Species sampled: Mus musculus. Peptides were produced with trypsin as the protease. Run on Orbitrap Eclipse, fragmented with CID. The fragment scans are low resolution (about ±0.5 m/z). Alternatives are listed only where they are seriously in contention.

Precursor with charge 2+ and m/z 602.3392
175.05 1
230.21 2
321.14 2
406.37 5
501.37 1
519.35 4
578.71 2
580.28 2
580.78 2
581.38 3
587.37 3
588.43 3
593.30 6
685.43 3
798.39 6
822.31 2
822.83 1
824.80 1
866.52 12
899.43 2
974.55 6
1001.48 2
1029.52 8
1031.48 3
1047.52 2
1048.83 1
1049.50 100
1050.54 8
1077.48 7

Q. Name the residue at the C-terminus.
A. R, that is, arginine.

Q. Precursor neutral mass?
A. 1202.664 Da, the result of (m/z minus 1.00728) times 2.

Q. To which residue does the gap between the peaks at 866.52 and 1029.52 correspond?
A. Gap of 163.00 observed, consistent with residue mass 163.06 for tyrosine (Y).

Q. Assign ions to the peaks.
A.
  175.05 y1
  321.14 y2-NH3
  406.37 b1
  519.35 b2
  580.28 y4-H2O
  581.38 y4-NH3
  593.30 precursor-H2O 2+
  798.39 y6
  866.52 b5
  1001.48 a6
  1029.52 b6

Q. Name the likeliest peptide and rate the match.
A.
* [+304.2071]-TISPYYR (prob. 99%)

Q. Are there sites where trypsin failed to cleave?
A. There are none.

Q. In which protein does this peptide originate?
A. Alpha-crystallin A chain (Cryaa, P24622), residues 43 to 49.

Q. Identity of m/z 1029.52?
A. mz=1029.52; ion=b6; description=the first 6 residues (TISPYY), charge 1+